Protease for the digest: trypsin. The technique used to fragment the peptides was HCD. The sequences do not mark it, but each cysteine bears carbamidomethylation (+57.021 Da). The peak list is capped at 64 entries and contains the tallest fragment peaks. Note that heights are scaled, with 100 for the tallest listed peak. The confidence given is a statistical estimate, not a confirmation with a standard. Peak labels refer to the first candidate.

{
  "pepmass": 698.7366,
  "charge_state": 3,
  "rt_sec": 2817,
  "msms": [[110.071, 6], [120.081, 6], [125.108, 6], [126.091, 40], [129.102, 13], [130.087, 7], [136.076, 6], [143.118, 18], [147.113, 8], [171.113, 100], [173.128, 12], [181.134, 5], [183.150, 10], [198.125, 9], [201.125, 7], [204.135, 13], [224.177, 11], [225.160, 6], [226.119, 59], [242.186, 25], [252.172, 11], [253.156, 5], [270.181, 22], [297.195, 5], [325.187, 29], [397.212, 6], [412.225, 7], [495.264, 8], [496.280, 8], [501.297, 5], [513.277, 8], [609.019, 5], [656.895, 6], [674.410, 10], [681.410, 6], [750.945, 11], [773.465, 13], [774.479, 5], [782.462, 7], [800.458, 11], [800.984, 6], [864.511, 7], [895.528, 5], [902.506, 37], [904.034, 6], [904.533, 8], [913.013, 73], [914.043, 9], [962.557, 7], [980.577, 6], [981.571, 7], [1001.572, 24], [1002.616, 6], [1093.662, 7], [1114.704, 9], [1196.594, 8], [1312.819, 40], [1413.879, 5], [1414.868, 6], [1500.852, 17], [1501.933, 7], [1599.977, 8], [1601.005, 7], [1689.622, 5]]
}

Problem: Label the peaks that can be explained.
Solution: y1 +K (147.113) | y2 +G (204.135) | y7 (773.465) | y8 +E (902.506) | y9 +V (1001.572) | y9++ (501.297) | y14 (1500.852) | y15++ +V (800.458) | y17++ +PQ (913.013) | y18++ +V (962.557) | b1 +[+42.0106]-K (171.113) | b2 +V (270.181) | y1-H2O (129.102) | y1-NH3 (130.087) | b2-H2O (252.172) | b2-NH3 (253.156) | a1 (143.118) | a2 (242.186) | internal PQ-CO (198.125) | internal PQ (226.119) | internal VPQ (325.187)

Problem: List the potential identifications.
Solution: {"[+42.0106]-KVPQVSTPTLVEVSRNLGK": 0.99}